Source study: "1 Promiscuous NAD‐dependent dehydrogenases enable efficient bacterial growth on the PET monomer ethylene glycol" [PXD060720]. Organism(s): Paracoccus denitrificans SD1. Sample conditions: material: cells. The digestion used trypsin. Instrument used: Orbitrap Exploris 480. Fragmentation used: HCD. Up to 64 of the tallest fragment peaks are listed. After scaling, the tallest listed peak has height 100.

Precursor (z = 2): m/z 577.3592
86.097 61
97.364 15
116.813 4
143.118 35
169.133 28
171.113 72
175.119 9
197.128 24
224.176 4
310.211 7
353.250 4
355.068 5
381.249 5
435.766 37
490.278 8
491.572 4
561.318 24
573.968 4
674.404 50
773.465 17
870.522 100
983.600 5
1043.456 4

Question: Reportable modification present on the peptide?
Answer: No, none.

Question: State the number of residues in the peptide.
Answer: A total of 11 residues.

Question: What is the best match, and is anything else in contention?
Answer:
- AVLPVLAALMR, confident

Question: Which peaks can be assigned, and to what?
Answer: y1 = 175.119, y4 = 490.278, y5 = 561.318, y6 = 674.404, y7 = 773.465, y8 = 870.522, y8++ = 435.766, y9 = 983.600, b2 = 171.113, b4 = 381.249, a2 = 143.118, internal PV-CO = 169.133, internal PV = 197.128, internal VLP = 310.211, immonium L/I = 86.097

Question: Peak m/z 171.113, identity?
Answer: mz=171.113; ion=b2; description=the first 2 residues (AV), charge 1+

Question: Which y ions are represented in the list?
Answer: y1, y4, y5, y6, y7, y8 and y9.

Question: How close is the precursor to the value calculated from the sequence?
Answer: The calculated m/z equals 577.3599; accordingly, the error equals -1.2 ppm.